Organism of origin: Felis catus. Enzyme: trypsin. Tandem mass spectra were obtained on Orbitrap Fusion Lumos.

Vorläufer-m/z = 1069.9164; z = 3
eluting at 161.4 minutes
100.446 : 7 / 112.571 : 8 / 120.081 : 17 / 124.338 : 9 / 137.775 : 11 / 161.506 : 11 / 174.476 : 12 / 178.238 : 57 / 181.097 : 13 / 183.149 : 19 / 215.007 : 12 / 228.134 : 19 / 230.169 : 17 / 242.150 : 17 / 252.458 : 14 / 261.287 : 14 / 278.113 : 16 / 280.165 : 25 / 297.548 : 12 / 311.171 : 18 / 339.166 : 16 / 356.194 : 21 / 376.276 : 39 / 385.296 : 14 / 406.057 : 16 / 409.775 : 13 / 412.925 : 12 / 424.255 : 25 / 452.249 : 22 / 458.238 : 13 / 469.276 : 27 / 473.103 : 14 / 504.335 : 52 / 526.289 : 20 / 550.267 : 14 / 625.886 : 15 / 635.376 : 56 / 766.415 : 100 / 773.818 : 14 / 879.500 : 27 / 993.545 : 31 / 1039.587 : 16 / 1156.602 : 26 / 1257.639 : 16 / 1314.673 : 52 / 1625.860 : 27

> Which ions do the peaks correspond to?
y1 +K(+229.16) = 376.276, y2 +Q = 504.335, y3 +M = 635.376, y4 +M = 766.415, y5 +I = 879.500, y6 +N = 993.545, y7 +Y = 1156.602, y9 +GT = 1314.673, y12 +PTL = 1625.860, b2 +LQ = 242.150, b4 +GG = 356.194, b5 +L = 469.276, b4-NH3 = 339.166, b5-NH3 = 452.249, b10-H2O = 1039.587, internal-NI = 228.134, internal-YN = 278.113, internal-PLSVE = 526.289, imm. F = 120.081, intact tag = 230.169

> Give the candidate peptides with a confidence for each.
LQGGLIQLSFPLSVEPTLGTYNIMMQK(+229.16)
Confidence in the match: near certain, 99%
Lower-ranked matches: n/a

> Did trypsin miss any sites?
Missed sites: 0.

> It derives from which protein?
Pregnancy zone protein-like (PZP, A0ABI7YCX2), residues 180 to 206.

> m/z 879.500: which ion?
m/z 879.500 = y5; the last 5 residues (IMMQK), charge 1+.

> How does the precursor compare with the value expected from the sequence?
Referenced to the computed m/z of 1069.9168, the error is -0.4 ppm.